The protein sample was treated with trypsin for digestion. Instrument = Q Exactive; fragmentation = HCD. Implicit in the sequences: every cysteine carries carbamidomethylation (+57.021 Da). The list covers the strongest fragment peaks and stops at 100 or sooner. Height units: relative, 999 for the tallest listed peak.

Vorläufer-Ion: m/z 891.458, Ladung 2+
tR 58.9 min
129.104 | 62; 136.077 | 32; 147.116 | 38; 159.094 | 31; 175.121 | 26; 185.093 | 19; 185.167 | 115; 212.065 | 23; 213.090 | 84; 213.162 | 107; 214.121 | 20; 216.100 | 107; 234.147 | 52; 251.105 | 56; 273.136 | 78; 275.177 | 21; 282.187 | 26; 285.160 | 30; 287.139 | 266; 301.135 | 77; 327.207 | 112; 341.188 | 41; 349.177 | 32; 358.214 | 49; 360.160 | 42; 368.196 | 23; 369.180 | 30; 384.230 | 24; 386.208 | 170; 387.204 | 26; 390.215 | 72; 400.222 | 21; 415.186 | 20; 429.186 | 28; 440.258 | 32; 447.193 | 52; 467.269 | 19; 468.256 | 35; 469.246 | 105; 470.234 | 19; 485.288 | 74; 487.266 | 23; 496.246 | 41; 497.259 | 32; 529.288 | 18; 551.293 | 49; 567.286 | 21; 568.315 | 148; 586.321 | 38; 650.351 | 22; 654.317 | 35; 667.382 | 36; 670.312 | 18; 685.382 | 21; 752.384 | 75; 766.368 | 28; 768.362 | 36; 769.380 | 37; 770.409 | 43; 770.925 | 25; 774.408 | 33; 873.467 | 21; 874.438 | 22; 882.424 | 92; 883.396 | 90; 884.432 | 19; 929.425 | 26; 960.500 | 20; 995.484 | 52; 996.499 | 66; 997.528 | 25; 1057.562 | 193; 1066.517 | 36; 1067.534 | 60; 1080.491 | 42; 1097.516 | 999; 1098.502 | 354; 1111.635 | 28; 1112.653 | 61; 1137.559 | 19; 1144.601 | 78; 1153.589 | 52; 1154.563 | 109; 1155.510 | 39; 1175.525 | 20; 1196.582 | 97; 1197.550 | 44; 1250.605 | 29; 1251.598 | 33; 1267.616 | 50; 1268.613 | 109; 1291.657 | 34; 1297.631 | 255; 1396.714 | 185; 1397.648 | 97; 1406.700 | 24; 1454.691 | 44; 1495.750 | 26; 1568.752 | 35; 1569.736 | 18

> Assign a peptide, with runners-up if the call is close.
TNAVVTVPAYFNDSQR
Match probability: 0.99
Other candidates: none found

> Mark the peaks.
{"y1": 175.121, "y3": 390.215, "y6": 766.368, "y7": 929.425, "y9": 1097.516, "y10": 1196.582, "y11": 1297.631, "y12": 1396.714, "y13": 1495.750, "b2": 216.100, "b3": 287.139, "b4": 386.208, "b6": 586.321, "y9-NH3": 1080.491, "b4-H2O": 368.196, "b4-NH3": 369.180, "b5-H2O": 467.269, "b5-NH3": 468.256, "b6-H2O": 568.315, "b7-H2O": 667.382, "a4": 358.214, "int NAV": 285.160, "int NAVV": 384.230, "Y immonium": 136.077}